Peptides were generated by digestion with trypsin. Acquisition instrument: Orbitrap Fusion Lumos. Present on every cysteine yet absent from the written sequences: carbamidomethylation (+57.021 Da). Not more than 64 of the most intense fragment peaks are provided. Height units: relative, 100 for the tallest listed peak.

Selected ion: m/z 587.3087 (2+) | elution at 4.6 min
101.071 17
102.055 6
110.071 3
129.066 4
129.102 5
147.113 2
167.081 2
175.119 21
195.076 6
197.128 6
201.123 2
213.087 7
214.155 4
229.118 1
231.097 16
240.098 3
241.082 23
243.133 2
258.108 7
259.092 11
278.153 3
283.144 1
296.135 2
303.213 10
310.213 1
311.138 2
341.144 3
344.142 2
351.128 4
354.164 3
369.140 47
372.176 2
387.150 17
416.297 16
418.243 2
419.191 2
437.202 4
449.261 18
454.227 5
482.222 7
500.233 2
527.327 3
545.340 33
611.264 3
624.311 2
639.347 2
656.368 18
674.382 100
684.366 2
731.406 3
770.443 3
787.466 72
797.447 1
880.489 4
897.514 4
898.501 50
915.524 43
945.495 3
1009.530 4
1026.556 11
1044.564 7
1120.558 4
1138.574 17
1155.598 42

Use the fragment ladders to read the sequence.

A precursor at m/z 587.3087 with charge 2+ means a neutral mass of 1172.603 Da.

Beginning at water plus a proton (19.018), read the y ions from the C-terminus:
y1 175.119: +156.101 = R
y2 303.213: +128.094 = K
y3 416.297: +113.084 = L/I
y4 545.340: +129.043 = E
y5 674.382: +129.042 = E
y6 787.466: +113.084 = L/I
y7 915.524: +128.058 = Q
y8 1044.564: +129.040 = E
Remainder from the last y ion to MH+: 129.05 = E

b ladder (N-terminus first), start = proton (1.007):
b2 259.092: +258.085 = a mass that would fit E + E
b3 387.150: +128.058 = Q
b4 500.233: +113.083 = L/I

Peptide match EEQIEELKR; calc. mass 1172.604 Da. The masses do not tell L from I, so that choice is not read from the ladders.

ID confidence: secure
Fragment ions:
- 101.071: imm. Q
- 102.055: a1
- 175.119: y1
- 231.097: a2
- 240.098: EQ-H2O internal
- 241.082: b2-H2O
- 243.133: IE internal
- 258.108: EQ internal
- 259.092: b2
- 303.213: y2
- 354.164: IEE-H2O internal
- 369.140: b3-H2O
- 372.176: IEE internal
- 387.150: b3
- 416.297: y3
- 449.261: y7-H2O++
- 482.222: b4-H2O
- 500.233: b4
- 527.327: y4-H2O
- 545.340: y4
- 611.264: b5-H2O
- 656.368: y5-H2O
- 674.382: y5
- 770.443: y6-NH3
- 787.466: y6
- 897.514: y7-H2O
- 898.501: y7-NH3
- 915.524: y7
- 1026.556: y8-H2O
- 1044.564: y8